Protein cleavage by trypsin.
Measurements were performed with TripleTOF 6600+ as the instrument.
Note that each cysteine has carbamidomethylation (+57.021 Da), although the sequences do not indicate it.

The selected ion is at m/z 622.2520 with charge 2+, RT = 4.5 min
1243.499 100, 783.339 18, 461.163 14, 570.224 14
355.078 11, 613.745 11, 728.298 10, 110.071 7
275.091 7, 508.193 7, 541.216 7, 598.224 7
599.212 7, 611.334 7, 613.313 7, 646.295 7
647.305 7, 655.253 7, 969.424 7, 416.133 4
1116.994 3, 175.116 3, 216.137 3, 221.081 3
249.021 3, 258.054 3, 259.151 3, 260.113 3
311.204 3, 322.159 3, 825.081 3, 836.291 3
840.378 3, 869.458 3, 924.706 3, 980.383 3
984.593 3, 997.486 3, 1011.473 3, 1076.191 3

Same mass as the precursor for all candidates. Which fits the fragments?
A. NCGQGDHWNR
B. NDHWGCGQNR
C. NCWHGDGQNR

Option C.

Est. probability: 95%
Explained peaks:
- 110.071: Imm-H
- 175.116: y1
- 258.054: b2-NH3
- 461.163: b3
- 570.224: a4
- 598.224: b4
- 613.745: precursor-NH3++
- 646.295: y6
- 655.253: b5
- 783.339: y7
- 969.424: y8